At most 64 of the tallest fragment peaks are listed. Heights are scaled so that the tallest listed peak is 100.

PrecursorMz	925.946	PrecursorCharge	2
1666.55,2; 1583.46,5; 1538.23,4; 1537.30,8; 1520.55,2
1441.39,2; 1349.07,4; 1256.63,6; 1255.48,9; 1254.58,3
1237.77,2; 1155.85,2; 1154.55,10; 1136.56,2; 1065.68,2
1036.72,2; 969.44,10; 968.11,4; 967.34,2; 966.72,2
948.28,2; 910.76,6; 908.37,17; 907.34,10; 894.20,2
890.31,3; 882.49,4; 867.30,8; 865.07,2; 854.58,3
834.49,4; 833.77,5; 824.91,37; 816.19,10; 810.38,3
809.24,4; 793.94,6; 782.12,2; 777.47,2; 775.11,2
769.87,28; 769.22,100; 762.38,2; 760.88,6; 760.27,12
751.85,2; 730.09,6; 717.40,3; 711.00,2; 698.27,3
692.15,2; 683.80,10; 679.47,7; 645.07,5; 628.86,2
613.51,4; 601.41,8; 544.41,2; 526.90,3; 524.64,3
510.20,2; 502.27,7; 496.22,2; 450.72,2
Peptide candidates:
1. SPEPGQTWTHEVFSSR(+6) (0.99)
Elemental formula: C75[13C]6H117N23O27 | Theoretical neutral mass: 1849.8691 Da | Cleavages seen: 11 of 15 | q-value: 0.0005 | Observed mass: 1849.877 Da
Fragment ions: y4 at 502.27 | y5 at 601.41 | y11-H2O 2+ or y11-NH3 2+ at 683.80 | y11 2+ at 692.15 | y6 at 730.09 | y13-H2O 2+ at 760.27 | y13 2+ at 769.22 | y14-H2O 2+ at 824.91 | y14 2+ at 833.77 | y7 at 867.30 | y15 2+ at 882.49 | b9-NH3 at 967.34 | y9-H2O at 1136.56 | y9 at 1154.55 | y10 at 1255.48 | y10 isotope at 1256.63 | y13 at 1537.30 | y13 isotope at 1538.23 | b14 at 1583.46

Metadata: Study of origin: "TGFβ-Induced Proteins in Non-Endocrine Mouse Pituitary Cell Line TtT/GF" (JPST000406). Species sampled: Mus musculus. Recorded for this sample: strain: TtT/GF; material: cultured cells; silac mix: vehicle (light) and SB431542 TGFβ receptor I inhibitor (heavy); fraction: fraction 8. Digestion protease: trypsin. The instrument in this experiment was LTQ Orbitrap. Fragment masses are of low resolution, good to about 0.5 m/z.